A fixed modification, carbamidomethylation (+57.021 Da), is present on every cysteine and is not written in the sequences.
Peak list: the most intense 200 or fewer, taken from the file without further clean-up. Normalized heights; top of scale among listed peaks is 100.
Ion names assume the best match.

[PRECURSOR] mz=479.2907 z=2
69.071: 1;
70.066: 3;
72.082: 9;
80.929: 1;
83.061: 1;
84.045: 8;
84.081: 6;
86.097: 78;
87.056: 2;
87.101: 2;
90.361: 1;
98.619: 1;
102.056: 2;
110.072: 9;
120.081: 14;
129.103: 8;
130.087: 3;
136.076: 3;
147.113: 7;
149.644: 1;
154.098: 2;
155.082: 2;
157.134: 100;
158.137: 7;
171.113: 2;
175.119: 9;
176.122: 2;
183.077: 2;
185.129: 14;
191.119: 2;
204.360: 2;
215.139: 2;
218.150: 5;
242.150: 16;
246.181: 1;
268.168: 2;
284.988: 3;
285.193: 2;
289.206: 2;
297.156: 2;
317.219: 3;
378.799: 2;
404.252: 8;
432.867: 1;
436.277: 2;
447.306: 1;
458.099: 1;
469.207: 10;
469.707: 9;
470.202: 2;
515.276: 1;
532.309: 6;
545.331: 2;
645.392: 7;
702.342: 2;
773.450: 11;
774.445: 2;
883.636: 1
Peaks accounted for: y1+ (147.11) | y2+ (218.15) | y3+ (317.22) | y4+ (404.25) | y5+ (532.31) | y6+ (645.39) | y8+ (773.45) | b2+ (185.13) | b3+ (242.15) | y1-H2O+ (129.10) | y1-NH3+ (130.09) | a2+ (157.13) | int(IG) (171.11) | V immonium (72.08) | Q-NH3 immonium (84.05) | K-NH3 immonium (84.08) | L/I immonium (86.10) | L/I immonium isotope (87.10) | a2+ isotope (158.14)
Candidates, best first:
1) AIGALQSVAK, probability 99%
Mods: none
Elemental formula: C42H76N12O13
Theoretical neutral mass: 956.5655 Da
Explained intensity: 73%
Cleavages seen: 8 of 9
Protein's organism: Helicobacter pylori
Observed mass: 956.567 Da
Residues whose order the peaks leave open: A1-I2

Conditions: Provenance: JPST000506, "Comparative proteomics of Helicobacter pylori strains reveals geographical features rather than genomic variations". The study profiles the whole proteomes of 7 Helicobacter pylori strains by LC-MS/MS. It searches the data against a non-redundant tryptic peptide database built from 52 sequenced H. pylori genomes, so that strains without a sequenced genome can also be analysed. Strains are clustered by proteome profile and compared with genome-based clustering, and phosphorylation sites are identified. Recorded for this sample: organism: Helicobacter pylori. Peptides were generated by digestion with trypsin.